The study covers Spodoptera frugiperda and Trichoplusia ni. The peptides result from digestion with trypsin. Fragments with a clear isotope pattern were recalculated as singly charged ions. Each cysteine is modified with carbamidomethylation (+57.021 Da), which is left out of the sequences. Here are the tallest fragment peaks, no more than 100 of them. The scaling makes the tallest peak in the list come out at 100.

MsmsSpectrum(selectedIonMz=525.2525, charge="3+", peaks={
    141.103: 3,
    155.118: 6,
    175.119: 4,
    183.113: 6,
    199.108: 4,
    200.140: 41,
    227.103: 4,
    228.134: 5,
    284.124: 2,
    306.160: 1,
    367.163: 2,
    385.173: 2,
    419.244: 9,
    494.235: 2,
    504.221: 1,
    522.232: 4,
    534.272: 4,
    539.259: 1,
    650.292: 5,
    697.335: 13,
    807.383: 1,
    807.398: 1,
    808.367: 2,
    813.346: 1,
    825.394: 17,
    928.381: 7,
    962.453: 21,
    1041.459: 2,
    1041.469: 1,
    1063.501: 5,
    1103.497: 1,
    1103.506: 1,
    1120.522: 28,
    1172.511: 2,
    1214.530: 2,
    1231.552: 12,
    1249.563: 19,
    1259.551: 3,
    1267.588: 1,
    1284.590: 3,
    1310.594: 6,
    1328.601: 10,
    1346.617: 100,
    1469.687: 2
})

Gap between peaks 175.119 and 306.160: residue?
Gap of 131.041 observed, consistent with residue mass 131.040 for methionine (M).

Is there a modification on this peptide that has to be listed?
No, nothing to report.

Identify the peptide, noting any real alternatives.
{"NIPEGTHQYDLMR": 0.99}

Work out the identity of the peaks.
y_1 175.119
PE-CO internal 199.108
a_2 200.140
PE internal 227.103
b_2 228.134
PEG internal 284.124
y_2 306.160
PEGT internal 385.173
y_3 419.244
PEGTH internal 522.232
y_4 534.272
PEGTHQ internal 650.292
y_5 697.335
y_6-H2O 807.383
y_6-NH3 808.367
y_6 825.394
y_7 962.453
y_8 1063.501
y_9-NH3 1103.497
y_9 1120.522
y_10-H2O 1231.552
y_10 1249.563
y_11-H2O 1328.601
y_11 1346.617